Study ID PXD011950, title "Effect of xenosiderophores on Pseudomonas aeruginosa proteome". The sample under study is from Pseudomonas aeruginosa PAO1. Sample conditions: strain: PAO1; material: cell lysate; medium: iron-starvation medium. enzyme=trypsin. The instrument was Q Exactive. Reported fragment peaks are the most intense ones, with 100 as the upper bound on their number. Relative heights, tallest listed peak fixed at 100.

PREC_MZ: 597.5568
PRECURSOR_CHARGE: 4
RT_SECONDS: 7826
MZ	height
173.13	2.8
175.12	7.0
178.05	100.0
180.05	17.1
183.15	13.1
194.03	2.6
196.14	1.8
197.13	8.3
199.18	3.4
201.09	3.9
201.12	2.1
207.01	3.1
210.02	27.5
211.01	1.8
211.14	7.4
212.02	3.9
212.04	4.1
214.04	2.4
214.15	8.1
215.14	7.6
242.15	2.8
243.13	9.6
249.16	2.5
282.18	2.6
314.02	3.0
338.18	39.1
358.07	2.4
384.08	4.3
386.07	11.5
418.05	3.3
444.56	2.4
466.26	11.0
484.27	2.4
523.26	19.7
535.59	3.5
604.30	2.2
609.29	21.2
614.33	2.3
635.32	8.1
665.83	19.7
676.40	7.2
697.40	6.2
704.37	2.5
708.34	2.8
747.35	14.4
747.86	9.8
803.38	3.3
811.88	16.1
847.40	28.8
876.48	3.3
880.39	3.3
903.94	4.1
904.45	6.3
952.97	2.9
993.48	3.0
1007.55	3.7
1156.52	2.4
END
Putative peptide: QLLEPLAEYLGDHEIGRDYR
Chance of being right: 99%
Next best: none close
Formula: C106H163N29O34 | Intensity explained: 48% | Backbone bonds with an ion: 10 of 19 | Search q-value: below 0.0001 | Neutral mass: 2386.198 Da | Order taken from the database: Q1-L2, L3-E4, E8-Y9, G11-D12, H13-D18
Identified fragments: y2 at 338.18, y14 2+ at 847.40, y10 2+ at 609.29, y11 2+ at 665.83, y8 2+ at 523.26, y13 2+ at 811.88, internal PL-CO at 183.15, b4-H2O at 466.26, internal LE at 243.13, a2 at 214.15, y16 3+ at 635.32, internal LE-CO at 215.14, internal PL at 211.14, b6-H2O at 676.40, y1 at 175.12, y15 2+ isotope at 904.45, y15 2+ at 903.94, internal AE at 201.09, b8-H2O at 876.48, b2 at 242.15, internal PLA at 282.18, b4 at 484.27